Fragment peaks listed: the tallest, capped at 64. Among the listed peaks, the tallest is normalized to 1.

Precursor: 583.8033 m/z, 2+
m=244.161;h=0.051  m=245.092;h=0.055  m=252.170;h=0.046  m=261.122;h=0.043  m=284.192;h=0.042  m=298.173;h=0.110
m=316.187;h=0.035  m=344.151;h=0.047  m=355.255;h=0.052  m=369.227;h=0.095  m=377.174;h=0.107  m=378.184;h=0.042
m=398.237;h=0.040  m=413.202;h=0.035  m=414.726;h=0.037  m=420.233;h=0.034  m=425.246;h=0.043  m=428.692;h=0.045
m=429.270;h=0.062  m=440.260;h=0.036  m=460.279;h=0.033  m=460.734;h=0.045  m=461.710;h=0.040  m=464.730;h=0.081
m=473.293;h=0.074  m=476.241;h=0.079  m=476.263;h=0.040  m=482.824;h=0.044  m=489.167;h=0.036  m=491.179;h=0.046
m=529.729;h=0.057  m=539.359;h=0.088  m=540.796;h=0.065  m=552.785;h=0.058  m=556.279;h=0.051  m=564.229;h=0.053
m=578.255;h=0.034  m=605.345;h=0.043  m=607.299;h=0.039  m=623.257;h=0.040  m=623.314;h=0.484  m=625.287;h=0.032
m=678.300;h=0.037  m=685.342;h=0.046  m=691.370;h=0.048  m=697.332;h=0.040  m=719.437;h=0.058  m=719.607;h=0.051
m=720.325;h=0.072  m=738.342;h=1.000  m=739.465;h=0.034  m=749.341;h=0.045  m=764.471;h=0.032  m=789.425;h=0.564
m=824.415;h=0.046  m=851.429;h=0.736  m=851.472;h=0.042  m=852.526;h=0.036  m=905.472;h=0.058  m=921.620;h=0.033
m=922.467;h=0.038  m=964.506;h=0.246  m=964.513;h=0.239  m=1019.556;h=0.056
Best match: TTLIDFVSDR
Reliability: near certain
Chemical formula: C51H83N13O18 | Calculated mass: 1165.5979 Da | Mass error: -5.0 ppm | Share of listed intensity explained: 48% | Bonds covered: 6 of 9 | Source protein: Exodeoxyribonuclease 7 large subunit (xseA, B8GYM1) | Location: 251-260 | Organism: Caulobacter vibrioides | Precursor neutral mass: 1165.592 Da
Annotated peaks: 298.173 -> b3-H2O+, 316.187 -> b3+, 377.174 -> y3+, 429.270 -> b4+, 476.241 -> y4+, 623.314 -> y5+, 691.370 -> b6+, 720.325 -> y6-H2O+, 738.342 -> y6+, 851.429 -> y7+, 964.513 -> y8+

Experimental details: In terms of species, the sample is from Caulobacter vibrioides NA1000. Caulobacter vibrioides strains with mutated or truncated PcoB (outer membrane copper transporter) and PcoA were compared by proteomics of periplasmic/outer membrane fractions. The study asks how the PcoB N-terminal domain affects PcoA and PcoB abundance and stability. Conditions of this sample: strain: NA1000; medium: PYE. Proteins were subjected to digestion with trypsin. The instrument in this experiment was timsTOF Pro.